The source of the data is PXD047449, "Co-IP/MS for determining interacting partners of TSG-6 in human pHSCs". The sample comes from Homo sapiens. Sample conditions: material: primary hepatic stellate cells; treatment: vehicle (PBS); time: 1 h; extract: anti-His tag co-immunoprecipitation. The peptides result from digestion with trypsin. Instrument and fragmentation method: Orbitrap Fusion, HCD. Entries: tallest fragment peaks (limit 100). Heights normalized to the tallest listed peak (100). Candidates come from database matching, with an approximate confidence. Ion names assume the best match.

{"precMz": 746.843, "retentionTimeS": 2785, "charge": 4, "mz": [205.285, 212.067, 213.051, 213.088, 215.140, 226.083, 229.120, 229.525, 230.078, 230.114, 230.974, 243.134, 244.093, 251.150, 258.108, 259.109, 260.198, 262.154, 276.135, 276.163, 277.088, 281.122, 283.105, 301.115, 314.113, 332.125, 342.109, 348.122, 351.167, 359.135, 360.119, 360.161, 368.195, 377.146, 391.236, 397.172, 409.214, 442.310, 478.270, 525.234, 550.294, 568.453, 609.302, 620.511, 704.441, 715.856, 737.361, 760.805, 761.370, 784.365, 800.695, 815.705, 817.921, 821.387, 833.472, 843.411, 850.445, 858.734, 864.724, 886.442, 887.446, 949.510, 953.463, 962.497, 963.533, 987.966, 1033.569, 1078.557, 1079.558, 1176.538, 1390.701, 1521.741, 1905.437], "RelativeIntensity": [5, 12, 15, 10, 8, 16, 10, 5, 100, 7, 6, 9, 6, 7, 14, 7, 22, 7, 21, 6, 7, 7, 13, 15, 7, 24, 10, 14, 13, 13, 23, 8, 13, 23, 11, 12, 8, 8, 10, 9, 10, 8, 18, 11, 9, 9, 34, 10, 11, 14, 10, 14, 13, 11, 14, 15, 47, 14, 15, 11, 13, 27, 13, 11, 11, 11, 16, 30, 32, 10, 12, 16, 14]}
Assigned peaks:
260.198 y2
391.236 y3
478.270 y4
704.441 y6
833.472 y7
550.294 y9^2+
1390.701 y12
1521.741 y13
761.370 y13^2+
817.921 y14^2+
886.442 y15^2+
784.365 y20^3+
230.078 b2
377.146 b3
212.067 b2-H2O
213.051 b2-NH3
359.135 b3-H2O
360.119 b3-NH3
332.125 int EAM
348.122 int M(+15.99)EA
Top hit: DNFQETM(+15.99)EAMHIMGFSHEEILSMLK, toss-up / DNFQETMEAM(+15.99)HIMGFSHEEILSMLK, toss-up
Positional isomers that this scan does not fully resolve.
Organism: Homo sapiens; Precursor neutral mass: 2983.343 Da